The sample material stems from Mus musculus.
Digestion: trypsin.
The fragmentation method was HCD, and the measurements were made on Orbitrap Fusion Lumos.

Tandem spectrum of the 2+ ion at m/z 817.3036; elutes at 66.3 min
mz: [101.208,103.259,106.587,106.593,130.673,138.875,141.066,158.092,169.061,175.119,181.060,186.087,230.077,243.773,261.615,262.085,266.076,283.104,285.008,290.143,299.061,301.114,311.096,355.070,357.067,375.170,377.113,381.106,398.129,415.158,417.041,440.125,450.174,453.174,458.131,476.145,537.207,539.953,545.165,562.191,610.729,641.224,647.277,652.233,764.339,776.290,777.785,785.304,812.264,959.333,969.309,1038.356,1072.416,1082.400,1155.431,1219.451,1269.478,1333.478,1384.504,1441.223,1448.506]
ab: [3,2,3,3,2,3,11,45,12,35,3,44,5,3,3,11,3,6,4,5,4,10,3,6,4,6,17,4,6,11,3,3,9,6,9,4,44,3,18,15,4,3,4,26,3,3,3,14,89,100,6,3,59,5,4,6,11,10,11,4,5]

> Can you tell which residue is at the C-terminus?
It is arginine (R).

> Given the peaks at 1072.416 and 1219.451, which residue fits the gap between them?
Delta = 147.035; match: methionine (M) with oxidation (residue mass 147.035).

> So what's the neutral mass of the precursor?
The calculation (m/z − 1.00728) × 2 returns 1632.593 Da.

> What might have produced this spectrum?
NADNM[Oxidation]LFC[Carbamidomethyl]DSC[Carbamidomethyl]DR (0.99)

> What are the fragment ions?
158.09  a2
169.06  b2-NH3
175.12  y1
186.09  b2
230.08  internal-DN
262.09  internal-NM[Oxidation]
283.10  b3-H2O
290.14  y2
301.11  b3
375.17  internal-NM[Oxidation]L
377.11  internal-DNM[Oxidation]
398.13  b4-NH3
415.16  b4
450.17  y3
537.21  y4
545.17  b5-NH3
562.19  b5
652.23  y5
785.30  p-CH4SO²⁺
812.26  y6
959.33  y7
1072.42  y8
1219.45  y9

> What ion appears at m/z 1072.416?
Identity of m/z 1072.416: y8 - the last 8 residues (LFCDSCDR), charge 1+.